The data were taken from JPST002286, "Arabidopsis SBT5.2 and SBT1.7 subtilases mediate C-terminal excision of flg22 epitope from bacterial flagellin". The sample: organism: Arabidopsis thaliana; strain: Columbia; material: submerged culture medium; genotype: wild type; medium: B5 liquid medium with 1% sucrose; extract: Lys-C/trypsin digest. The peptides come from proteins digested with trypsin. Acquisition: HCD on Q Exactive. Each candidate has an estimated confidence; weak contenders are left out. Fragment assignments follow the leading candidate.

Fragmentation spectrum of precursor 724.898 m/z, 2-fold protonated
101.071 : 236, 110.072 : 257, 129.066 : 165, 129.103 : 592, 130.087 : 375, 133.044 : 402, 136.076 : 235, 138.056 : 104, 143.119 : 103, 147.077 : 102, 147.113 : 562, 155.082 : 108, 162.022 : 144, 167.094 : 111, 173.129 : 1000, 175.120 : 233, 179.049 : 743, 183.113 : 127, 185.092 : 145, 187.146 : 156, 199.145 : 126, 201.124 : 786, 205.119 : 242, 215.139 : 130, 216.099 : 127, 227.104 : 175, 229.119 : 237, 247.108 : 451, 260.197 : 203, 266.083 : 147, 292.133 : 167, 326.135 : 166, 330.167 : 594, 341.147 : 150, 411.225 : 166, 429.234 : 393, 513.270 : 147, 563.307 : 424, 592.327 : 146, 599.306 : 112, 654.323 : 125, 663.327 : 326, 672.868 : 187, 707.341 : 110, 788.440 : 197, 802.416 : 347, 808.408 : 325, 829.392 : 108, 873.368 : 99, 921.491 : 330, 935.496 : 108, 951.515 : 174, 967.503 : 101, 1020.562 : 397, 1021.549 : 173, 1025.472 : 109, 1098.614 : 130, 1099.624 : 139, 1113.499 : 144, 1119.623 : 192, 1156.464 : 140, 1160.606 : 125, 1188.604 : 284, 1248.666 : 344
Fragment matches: 147.113 is y1; 592.327 is y5; 808.408 is y7; 921.491 is y8; 1020.562 is y9; 1119.623 is y10; 1248.666 is y11; 201.124 is b2; 330.167 is b3; 429.234 is b4; 129.103 is y1-H2O; 130.087 is y1-NH3; 183.113 is b2-H2O; 411.225 is b4-H2O; 173.129 is a2
Peptide: TVEVVLTDTSEKK (0.99)
Bonds covered: 7 of 12 | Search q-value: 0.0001 | Order not fixed by the main ion series: T1-V2, T7-D8, T9-K12